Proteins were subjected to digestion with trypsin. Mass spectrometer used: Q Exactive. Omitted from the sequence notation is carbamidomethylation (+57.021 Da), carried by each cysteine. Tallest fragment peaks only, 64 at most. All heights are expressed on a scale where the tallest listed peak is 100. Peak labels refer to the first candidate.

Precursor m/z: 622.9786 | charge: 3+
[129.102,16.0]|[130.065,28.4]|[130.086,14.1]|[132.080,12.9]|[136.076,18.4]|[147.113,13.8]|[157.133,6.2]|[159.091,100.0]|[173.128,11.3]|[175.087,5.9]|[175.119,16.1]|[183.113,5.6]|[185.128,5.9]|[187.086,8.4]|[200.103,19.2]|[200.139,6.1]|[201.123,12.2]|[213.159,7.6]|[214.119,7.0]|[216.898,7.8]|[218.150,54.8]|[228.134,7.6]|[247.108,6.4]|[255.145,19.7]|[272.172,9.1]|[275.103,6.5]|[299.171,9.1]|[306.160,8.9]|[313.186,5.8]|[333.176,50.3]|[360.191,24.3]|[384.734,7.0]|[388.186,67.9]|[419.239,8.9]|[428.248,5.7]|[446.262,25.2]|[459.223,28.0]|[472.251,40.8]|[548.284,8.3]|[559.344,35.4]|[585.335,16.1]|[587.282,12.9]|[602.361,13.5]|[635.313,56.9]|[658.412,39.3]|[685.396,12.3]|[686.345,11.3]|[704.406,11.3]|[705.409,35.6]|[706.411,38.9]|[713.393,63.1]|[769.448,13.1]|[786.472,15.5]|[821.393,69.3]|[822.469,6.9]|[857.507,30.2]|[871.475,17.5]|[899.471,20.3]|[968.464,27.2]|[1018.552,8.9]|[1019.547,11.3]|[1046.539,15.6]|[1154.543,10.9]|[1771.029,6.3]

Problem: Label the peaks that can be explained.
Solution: immonium W 159.091 | y1 175.119 | y2-NH3 255.145 | y2 272.172 | y3 419.239 | b4 472.251 | y4 548.284 | b5 585.335 | y5 635.313 | a6 685.396 | b6 713.393 | y6 821.393 | a7 871.475 | b7 899.471 | y7 968.464 | a8 1018.552 | a8 isotope 1019.547 | b8 1046.539 | y8 1154.543

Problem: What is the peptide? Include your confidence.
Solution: RLSDLQWFWSEFPR - confident

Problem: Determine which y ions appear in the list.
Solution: y1, y2, y3, y4, y5, y6, y7 and y8.

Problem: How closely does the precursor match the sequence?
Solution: Error -3.9 ppm vs. calculated m/z 622.9810.

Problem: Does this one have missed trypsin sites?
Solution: missed=1; after R1.

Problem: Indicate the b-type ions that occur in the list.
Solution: b4, b5, b6, b7 and b8.